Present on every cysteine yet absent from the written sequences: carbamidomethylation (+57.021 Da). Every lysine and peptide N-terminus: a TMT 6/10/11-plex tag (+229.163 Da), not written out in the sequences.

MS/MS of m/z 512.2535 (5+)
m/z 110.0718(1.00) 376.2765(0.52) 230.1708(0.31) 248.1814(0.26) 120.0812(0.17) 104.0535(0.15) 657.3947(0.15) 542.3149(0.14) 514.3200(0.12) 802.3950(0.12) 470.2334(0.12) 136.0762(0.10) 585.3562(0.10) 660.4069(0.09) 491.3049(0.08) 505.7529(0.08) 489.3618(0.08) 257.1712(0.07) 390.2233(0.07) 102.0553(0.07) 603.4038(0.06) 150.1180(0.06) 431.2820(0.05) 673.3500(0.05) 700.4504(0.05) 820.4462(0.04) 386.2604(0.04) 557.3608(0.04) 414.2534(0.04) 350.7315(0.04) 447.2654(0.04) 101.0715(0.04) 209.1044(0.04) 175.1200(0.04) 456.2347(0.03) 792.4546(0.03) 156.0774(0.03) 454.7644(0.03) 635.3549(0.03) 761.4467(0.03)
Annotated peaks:
- 110.07: immonium H
- 376.28: y1
- 230.17: intact tag
- 120.08: immonium F
- 104.05: immonium M
- 542.31: b3
- 514.32: a3
- 802.40: b5
- 470.23: b6^2
- 660.41: y3
- 505.75: b7^2
- 257.17: y2^2
- 102.06: immonium E
- 673.35: b4
- 386.26: a2
- 414.25: b2
- 101.07: immonium Q
- 209.10: HA internal
- 454.76: y5^2
- 761.45: y4
Top hit: PSQMEHAMETMM(ox)FTFHK
Match confidence: less likely
Next best: PSQMEHAMETM(ox)MFTFHK (less likely); PSQMEHAM(ox)ETMMFTFHK (less likely)
Positional isomers that this scan does not fully resolve.
Precursor neutral mass: 2556.231 Da

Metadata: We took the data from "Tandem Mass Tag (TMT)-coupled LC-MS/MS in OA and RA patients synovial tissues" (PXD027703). organism=Homo sapiens. Sample conditions: run type: fraction series; material: synovial tissue; mixed groups: rheumatoid arthritis pools and osteoarthritis pools; extract: high pH reversed-phase peptide fraction. The protease used was trypsin. Mass spectrometer: Q Exactive. Fragmentation method: HCD.